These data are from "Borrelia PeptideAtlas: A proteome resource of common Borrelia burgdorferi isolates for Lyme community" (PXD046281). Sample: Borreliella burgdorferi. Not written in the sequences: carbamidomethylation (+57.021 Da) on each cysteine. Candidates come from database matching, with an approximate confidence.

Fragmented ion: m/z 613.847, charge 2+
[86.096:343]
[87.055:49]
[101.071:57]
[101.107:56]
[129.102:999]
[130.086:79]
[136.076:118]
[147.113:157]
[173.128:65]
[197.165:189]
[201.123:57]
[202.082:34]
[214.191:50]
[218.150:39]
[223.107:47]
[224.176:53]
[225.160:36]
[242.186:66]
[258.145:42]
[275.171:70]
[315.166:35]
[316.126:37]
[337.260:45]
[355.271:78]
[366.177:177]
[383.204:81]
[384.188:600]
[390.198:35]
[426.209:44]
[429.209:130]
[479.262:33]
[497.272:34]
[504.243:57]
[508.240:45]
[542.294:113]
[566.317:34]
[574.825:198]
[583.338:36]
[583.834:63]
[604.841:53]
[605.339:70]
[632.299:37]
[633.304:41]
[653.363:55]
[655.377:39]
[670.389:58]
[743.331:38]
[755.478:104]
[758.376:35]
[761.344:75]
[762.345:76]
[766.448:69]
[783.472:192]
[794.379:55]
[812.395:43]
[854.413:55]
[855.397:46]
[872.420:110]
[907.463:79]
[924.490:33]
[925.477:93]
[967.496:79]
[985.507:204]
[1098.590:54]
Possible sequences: unknown